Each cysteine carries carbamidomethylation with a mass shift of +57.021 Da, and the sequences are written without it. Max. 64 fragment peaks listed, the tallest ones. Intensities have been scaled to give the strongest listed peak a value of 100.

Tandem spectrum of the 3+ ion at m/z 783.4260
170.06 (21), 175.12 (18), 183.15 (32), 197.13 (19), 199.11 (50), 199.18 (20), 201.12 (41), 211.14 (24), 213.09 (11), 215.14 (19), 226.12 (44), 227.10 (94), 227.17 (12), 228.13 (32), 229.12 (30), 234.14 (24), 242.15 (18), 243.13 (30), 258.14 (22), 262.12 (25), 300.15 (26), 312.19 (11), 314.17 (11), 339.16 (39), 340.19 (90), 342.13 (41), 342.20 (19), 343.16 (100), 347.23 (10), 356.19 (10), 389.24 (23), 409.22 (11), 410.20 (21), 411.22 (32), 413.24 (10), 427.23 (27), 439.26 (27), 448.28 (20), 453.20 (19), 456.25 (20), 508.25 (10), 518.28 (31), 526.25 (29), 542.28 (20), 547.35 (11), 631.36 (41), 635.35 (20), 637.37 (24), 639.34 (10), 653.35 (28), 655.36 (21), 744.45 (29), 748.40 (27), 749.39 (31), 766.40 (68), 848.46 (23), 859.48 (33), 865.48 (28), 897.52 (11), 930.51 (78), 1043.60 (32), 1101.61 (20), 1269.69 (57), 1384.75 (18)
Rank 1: QLNAPLEVVDPEIADIIELEK
Chance of being right: 99%
Protein match: Serine hydroxymethyltransferase (LOC100499634, A0A0R4J3Y9)
Organism: Glycine max
Peak assignments:
170.06 21 ?
175.12 18 ?
183.15 32 ?
197.13 19 ?
199.11 50 ?
199.18 20 ?
201.12 41 ?
211.14 24 ?
213.09 11 ?
215.14 19 ?
226.12 44 ?
227.10 94 ?
227.17 12 ?
228.13 32 ?
229.12 30 ?
234.14 24 ?
242.15 18 b2+
243.13 30 ?
258.14 22 y2-H2O+
262.12 25 ?
300.15 26 internal IAD
312.19 11 ?
314.17 11 internal VVD
339.16 39 b3-NH3+
340.19 90 internal PLE
342.13 41 internal DPE
342.20 19 internal LEV
343.16 100 ?
347.23 10 ?
356.19 10 b3+
389.24 23 y3+
409.22 11 b4-H2O+
410.20 21 b4-NH3+
411.22 32 internal APLE
413.24 10 internal IADI
427.23 27 b4+
439.26 27 internal PLEV
448.28 20 ?
453.20 19 ?
456.25 20 ?
508.25 10 ?
518.28 31 y4+
526.25 29 internal PEIAD
542.28 20 ?
547.35 11 ?
631.36 41 y5+
635.35 20 y11++
637.37 24 b6+
639.34 10 ?
653.35 28 internal PLEVVD
655.36 21 ?
744.45 29 y6+
748.40 27 b7-H2O+
749.39 31 b7-NH3+
766.40 68 b7+
848.46 23 b8-NH3+
859.48 33 y7+
865.48 28 b8+
897.52 11 ?
930.51 78 y8+
1043.60 32 y9+
1101.61 20 y20-H2O++
1269.69 57 y11+
1384.75 18 ?
Probable co-eluting peptide: LNDILVFNFATGFHNVVTLSK/3 at m/z 783.76, with b2+ 228.13, y2+ 234.14, b3+ 343.16, y3+ 347.23, y4+ 448.28, b4+ 456.25, y5+ 547.35

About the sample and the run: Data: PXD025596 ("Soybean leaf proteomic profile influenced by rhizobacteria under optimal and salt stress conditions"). The sample analysed here came from Glycine max. Conditions of this sample: material: leaf; setting: growth chamber, vermiculite; time: 28 days after planting. The protease here was trypsin. The spectra were recorded on Q Exactive HF.